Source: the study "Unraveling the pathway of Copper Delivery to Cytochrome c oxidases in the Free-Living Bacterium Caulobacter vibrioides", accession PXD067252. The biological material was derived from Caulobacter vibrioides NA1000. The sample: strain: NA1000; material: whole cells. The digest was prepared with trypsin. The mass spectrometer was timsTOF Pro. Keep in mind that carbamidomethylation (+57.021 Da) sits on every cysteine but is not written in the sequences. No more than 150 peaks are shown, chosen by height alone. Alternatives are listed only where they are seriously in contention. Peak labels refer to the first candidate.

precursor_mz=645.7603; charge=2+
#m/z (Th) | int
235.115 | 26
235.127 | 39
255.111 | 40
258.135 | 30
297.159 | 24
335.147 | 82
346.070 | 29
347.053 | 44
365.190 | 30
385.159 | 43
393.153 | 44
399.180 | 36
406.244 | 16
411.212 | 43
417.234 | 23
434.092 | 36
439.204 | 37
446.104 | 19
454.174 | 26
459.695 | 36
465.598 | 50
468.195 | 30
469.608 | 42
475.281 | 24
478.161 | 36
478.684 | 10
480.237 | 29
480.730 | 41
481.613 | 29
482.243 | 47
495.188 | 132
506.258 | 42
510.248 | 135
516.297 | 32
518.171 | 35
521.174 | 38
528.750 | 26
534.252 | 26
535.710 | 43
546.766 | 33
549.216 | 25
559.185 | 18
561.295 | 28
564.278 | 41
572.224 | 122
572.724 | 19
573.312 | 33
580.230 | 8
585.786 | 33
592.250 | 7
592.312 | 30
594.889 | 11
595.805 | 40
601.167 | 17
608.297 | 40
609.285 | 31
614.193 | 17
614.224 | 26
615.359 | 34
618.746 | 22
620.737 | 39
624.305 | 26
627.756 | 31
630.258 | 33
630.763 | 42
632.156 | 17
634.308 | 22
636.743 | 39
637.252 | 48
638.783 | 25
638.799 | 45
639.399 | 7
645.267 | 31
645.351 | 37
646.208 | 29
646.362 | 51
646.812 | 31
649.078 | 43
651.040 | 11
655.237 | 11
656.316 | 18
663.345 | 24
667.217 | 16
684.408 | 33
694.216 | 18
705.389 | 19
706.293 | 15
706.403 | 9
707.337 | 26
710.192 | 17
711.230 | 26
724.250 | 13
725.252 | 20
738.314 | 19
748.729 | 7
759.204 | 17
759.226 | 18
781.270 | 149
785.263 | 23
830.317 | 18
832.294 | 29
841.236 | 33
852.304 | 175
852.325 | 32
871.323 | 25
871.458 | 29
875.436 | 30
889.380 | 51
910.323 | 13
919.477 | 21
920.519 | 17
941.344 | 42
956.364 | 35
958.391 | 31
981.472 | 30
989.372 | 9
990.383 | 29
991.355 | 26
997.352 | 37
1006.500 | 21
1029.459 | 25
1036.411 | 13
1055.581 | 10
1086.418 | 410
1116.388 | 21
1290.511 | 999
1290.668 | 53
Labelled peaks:
mz,ion
335.15,y2 +CR
667.22,y5 +CGD
724.25,y6 +G
781.27,y7 +G
852.30,y8 +A
989.37,y9 +H
495.19,y9^2
1086.42,y10 +P
572.22,y11^2 +G
439.20,b4
510.25,b5 +A
956.36,b10
478.68,b10^2
1116.39,b11 +C
411.21,a4
636.74,precursor-18^2
637.25,precursor-17^2
1290.51,precursor
580.23,internal PHAGGC
572.72,y11^2 isotope
Suggested sequence: FGPHAGGCGDCR
Probability: 99%
Next best: nothing close
PTMs: only the fixed ones
Calculated monoisotopic mass: 1289.5030 Da
Share of listed intensity explained: 45%
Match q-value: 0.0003
Protein match: Glucosylceramidase (CCNA_01833, A0A0H3C8X1)
Observed mass: 1289.506 Da